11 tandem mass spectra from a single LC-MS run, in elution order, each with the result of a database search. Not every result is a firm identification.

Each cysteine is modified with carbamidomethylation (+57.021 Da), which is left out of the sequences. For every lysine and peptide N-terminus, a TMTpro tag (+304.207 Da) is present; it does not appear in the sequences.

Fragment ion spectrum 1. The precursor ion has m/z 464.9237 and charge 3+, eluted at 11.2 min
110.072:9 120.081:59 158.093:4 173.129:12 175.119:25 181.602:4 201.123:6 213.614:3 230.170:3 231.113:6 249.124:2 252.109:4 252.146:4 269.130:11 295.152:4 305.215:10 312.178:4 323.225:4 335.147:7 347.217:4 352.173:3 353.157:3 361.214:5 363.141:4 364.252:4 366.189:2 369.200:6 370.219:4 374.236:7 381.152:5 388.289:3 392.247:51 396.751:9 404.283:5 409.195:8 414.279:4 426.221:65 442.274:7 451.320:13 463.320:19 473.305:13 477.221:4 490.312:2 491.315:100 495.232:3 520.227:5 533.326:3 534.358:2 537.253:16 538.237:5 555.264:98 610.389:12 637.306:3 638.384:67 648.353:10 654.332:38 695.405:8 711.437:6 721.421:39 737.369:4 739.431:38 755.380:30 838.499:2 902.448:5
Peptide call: SVFTVEGGHR [0.99]
Elemental formula: C55[13C]7H98N16[15N]2O18; Precursor mass error: +0.8 ppm; Matched intensity: 86%; Bonds covered: 9 of 9; Species: Mus musculus
Peak labels: imm(H) = 110.072, imm(F) = 120.081, y1-NH3 = 158.093, TV-CO internal = 173.129, y1 = 175.119, TV internal = 201.123, y4++ = 213.614, FT-H2O internal = 231.113, FT internal = 249.124, GGH internal = 252.109, y5-H2O++ = 269.130, y2-NH3 = 295.152, tag ion = 305.215, y2 = 312.178, y3-NH3 = 352.173, a1 = 364.252, y3 = 369.200, EGGH internal = 381.152, b1 = 392.247, y4-NH3 = 409.195, y4 = 426.221, a2 = 463.320, b2-H2O = 473.305, b2 = 491.315, y5-H2O = 537.253, y5-NH3 = 538.237, y5 = 555.264, a3 = 610.389, y6-NH3 = 637.306, b3 = 638.384, y6 = 654.332, a4 = 711.437, b4-H2O = 721.421, y7-H2O = 737.369, b4 = 739.431, y7 = 755.380, b5 = 838.499, y8 = 902.448

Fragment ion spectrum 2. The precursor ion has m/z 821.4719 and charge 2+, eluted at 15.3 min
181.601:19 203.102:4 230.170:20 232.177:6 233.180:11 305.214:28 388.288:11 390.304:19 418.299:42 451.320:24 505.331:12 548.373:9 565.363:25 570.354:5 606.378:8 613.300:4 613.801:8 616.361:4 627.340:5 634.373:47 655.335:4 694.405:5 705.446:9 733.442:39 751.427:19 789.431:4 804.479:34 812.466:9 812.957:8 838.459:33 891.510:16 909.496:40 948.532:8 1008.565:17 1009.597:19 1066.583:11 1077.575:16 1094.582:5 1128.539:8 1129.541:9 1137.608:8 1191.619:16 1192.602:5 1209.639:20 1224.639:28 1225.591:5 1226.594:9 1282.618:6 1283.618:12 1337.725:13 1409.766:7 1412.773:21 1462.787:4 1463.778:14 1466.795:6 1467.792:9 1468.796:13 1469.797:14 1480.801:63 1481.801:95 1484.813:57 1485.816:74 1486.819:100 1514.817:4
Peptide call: LSEVASGENK [0.99]
Elemental formula: C58[13C]14H122N14[15N]4O24; Precursor mass error: +3.8 ppm; Matched intensity: 42%; Bonds covered: 9 of 9; Species: Mus musculus
Peak labels: tag ion = 305.214, a1 = 390.304, b1 = 418.299, y1 = 451.320, b2 = 505.331, y2 = 565.363, a3 = 606.378, b3-H2O = 616.361, b3 = 634.373, y3 = 694.405, a4 = 705.446, b4 = 733.442, y4 = 751.427, b5 = 804.479, parent-H2O++ = 812.466, parent-NH3++ = 812.957, y5 = 838.459, b6 = 891.510, y6 = 909.496, b7 = 948.532, y7 = 1008.565, b8 = 1077.575, y8 = 1137.608, b9 = 1191.619, y9 = 1224.639

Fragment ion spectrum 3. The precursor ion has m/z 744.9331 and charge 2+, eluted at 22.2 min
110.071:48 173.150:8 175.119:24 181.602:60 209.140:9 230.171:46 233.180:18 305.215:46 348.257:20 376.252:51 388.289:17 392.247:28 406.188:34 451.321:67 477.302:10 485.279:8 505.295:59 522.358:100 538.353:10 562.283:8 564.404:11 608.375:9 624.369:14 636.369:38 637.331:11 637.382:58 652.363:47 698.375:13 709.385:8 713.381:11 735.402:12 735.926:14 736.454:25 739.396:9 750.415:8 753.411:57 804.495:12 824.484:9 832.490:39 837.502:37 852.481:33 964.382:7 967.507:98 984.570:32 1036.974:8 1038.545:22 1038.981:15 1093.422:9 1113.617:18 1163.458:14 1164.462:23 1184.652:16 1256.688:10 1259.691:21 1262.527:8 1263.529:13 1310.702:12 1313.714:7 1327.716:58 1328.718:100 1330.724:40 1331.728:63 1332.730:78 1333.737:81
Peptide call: AEFTVDAK [0.99]
Elemental formula: C55[13C]14H111N11[15N]4O20; Precursor mass error: +2.4 ppm; Matched intensity: 44%; Bonds covered: 7 of 7; Species: Mus musculus
Peak labels: tag ion = 305.215, a1 = 348.257, b1 = 376.252, y1 = 451.321, a2 = 477.302, b2 = 505.295, y2 = 522.358, a3 = 624.369, y3 = 637.382, b3 = 652.363, b4-H2O = 735.402, parent-H2O++ = 735.926, y4 = 736.454, b4 = 753.411, a5 = 824.484, y5 = 837.502, b5 = 852.481, b6 = 967.507, y6 = 984.570, b7 = 1038.545, y7 = 1113.617

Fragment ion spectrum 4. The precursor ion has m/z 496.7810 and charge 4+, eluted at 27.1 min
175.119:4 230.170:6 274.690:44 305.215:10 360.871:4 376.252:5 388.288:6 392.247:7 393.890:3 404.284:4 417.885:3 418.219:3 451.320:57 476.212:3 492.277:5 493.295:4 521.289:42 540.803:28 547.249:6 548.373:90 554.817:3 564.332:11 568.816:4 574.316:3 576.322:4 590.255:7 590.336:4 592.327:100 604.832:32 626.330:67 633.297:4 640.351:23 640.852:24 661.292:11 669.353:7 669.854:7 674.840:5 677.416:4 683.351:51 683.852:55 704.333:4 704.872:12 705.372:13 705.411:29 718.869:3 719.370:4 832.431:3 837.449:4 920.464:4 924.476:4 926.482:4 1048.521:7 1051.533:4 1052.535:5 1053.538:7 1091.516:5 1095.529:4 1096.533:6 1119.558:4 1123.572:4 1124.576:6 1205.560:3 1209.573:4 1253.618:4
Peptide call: SEALAGAPLDNAPK + a sodium ion in place of a proton (+21.982 Da) (site open) [0.90]
Species: Mus musculus
Peak labels: y2++ = 274.690, tag ion = 305.215, b1 = 392.247, y1 = 451.320, y6++ = 492.277, a2 = 493.295, b2 = 521.289, y7++ = 540.803, y2 = 548.373, a3 = 564.332, b3-H2O = 574.316, y8++ = 576.322, b3 = 592.327, y9++ = 604.832, y10++ = 640.351, y10++ isotope = 640.852, a4 = 677.416, b4 = 705.411

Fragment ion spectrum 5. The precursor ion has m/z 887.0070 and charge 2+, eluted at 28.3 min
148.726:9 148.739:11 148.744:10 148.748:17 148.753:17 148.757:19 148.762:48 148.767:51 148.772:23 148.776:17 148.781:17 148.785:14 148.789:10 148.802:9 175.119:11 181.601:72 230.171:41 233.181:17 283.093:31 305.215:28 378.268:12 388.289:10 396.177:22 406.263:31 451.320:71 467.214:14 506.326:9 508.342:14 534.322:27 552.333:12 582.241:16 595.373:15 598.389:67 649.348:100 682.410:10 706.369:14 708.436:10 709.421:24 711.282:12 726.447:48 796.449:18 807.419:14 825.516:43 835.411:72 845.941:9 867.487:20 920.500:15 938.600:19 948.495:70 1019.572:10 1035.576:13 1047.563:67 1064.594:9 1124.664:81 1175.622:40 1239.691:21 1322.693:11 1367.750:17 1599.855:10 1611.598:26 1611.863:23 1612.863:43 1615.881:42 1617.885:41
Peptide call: TQN(deam)GEIVQFK [0.99]
Elemental formula: C67[13C]14H131N15[15N]4O24; Precursor mass error: +1.6 ppm; Matched intensity: 53%; Bonds covered: 9 of 9; Species: Mus musculus
Peak labels: tag ion = 305.215, a1 = 378.268, b1 = 406.263, y1 = 451.320, a2 = 506.326, b2 = 534.322, y2 = 598.389, b3 = 649.348, b4 = 706.369, y3-H2O = 708.436, y3-NH3 = 709.421, y3 = 726.447, a5 = 807.419, y4 = 825.516, b5 = 835.411, a6 = 920.500, y5 = 938.600, b6 = 948.495, a7 = 1019.572, b7 = 1047.563, y7 = 1124.664, b8 = 1175.622, y8 = 1239.691, b9 = 1322.693, y9 = 1367.750

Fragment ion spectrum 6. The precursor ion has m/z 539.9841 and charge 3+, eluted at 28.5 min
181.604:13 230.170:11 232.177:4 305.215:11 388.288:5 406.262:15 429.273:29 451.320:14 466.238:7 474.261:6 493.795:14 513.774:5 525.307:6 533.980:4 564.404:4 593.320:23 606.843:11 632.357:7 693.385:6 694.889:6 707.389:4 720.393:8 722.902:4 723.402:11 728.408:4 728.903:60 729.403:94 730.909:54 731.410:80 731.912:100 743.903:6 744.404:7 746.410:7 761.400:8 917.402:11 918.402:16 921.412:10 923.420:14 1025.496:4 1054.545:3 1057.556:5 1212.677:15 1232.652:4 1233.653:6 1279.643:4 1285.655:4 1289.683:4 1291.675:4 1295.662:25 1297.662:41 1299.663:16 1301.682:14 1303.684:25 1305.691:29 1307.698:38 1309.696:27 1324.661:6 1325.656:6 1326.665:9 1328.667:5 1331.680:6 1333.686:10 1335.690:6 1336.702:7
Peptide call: not identified

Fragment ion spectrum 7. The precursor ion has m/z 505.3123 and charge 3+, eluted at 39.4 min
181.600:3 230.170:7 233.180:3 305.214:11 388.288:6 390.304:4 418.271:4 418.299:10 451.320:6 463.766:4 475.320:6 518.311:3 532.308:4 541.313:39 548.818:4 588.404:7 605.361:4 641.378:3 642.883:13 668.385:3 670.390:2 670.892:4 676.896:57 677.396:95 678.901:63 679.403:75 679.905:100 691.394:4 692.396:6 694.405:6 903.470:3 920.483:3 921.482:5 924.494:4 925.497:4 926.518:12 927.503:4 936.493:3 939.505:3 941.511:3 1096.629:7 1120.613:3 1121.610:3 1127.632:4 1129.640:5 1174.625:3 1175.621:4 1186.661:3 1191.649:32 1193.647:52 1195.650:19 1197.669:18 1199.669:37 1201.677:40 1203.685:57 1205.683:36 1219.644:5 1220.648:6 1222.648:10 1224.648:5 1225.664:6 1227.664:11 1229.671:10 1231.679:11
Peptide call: no reliable match

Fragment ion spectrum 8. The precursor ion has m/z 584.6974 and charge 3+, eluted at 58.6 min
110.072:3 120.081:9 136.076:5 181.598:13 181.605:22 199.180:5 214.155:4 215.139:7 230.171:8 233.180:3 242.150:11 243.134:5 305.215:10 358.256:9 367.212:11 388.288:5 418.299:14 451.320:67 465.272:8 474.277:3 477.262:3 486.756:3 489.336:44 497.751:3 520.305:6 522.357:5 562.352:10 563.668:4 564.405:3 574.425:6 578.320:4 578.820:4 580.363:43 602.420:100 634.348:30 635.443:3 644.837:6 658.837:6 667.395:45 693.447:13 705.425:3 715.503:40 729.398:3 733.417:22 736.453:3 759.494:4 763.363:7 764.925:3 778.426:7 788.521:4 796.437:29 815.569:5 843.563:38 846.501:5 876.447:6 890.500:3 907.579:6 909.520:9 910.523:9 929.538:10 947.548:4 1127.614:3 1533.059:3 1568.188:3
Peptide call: LAILQIESEK [0.99]
Elemental formula: C67[13C]14H140N14[15N]4O23; Precursor mass error: +0.8 ppm; Matched intensity: 64%; Bonds covered: 9 of 9; Species: Mus musculus
Peak labels: LQ-CO internal = 214.155, IE-CO internal = 215.139, LQ internal = 242.150, IE internal = 243.134, tag ion = 305.215, b1 = 418.299, y1 = 451.320, b2 = 489.336, y2-H2O = 562.352, a3 = 574.425, y2 = 580.363, b3 = 602.420, y3 = 667.395, b4 = 715.503, y4-H2O = 778.426, y4 = 796.437, a5 = 815.569, b5 = 843.563, y5 = 909.520, y5 isotope = 910.523

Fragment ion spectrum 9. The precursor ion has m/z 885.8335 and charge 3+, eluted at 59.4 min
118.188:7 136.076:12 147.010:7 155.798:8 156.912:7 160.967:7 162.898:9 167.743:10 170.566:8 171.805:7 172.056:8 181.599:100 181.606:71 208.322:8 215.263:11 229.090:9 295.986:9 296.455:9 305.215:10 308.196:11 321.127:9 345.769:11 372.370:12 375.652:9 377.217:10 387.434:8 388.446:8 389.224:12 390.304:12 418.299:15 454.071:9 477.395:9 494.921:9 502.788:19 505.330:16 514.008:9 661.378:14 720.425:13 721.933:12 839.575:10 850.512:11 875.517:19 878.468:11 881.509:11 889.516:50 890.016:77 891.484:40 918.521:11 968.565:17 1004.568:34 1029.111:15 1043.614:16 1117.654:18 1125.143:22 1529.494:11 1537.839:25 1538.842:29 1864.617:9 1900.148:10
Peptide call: ISSQGNLIPARPAPAPPLYSSLT with an M+1 precursor [0.90]
Elemental formula: C114[13C]7H197N29[15N]2O35; Matched intensity: 37%; Bonds covered: 7 of 22; Species: Mus musculus
Peak labels: imm(Y) = 136.076, tag ion = 305.215, PPL internal = 308.196, a1 = 390.304, b1 = 418.299, b2 = 505.330, b4 = 720.425, b15++ = 889.516, b15++ isotope = 890.016, b6 = 891.484, b7 = 1004.568, b8 = 1117.654, y15 = 1537.839, y15 isotope = 1538.842

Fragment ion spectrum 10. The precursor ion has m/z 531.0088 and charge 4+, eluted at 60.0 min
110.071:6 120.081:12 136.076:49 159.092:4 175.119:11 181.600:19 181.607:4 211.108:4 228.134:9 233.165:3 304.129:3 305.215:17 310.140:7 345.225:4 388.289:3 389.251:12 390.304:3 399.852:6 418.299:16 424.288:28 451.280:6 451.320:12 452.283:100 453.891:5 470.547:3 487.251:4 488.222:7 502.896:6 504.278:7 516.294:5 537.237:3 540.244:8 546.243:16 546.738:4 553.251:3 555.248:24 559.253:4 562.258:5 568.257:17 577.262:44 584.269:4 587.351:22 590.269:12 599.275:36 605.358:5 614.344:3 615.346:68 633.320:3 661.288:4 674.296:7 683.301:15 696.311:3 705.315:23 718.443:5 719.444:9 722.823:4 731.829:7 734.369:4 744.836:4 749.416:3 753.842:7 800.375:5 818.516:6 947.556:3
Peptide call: FYPPDPSQLTEDITR with a calcium ion in place of two protons (+37.947 Da); the site is not settled [0.90]
Species: Mus musculus
Peak labels: imm(F) = 120.081, imm(Y) = 136.076, y1 = 175.119, tag ion = 305.215, y3 = 389.251, a1 = 424.288, b1 = 452.283, y4-NH3 = 487.251, y4 = 504.278, a2 = 587.351, b2 = 615.346, y5 = 633.320, y12-H2O++ = 696.311, y12++ = 705.315, y6 = 734.369, y13-H2O++ = 744.836, y13++ = 753.842

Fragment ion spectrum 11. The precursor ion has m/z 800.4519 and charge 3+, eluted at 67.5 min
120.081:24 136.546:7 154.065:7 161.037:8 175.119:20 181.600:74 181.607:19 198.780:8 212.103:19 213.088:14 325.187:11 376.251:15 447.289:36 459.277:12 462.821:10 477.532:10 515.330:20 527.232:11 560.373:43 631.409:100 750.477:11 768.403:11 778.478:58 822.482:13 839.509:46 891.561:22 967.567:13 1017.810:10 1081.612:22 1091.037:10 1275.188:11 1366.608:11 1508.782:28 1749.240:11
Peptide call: AALAFLPDNTNQPNIVQLR [0.99]
Elemental formula: C101[13C]7H176N28[15N]2O31; Precursor mass error: +1.9 ppm; Matched intensity: 68%; Bonds covered: 11 of 18; Species: Mus musculus
Peak labels: imm(F) = 120.081, y1 = 175.119, PN internal = 212.103, PD internal = 213.088, PNI internal = 325.187, b1 = 376.251, b2 = 447.289, y4 = 515.330, b3 = 560.373, b4 = 631.409, b5 = 778.478, y7-NH3 = 822.482, y7 = 839.509, b6 = 891.561, y8 = 967.567, y9 = 1081.612, y13 = 1508.782

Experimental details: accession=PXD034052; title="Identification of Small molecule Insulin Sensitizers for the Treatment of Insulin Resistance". Organism: Mus musculus. Sample details: multiplex: pooled TMTpro-16plex channels of mixed experimental conditions. Enzyme used for proteolysis: trypsin. The instrument in this experiment was Orbitrap Eclipse; ions were fragmented by HCD.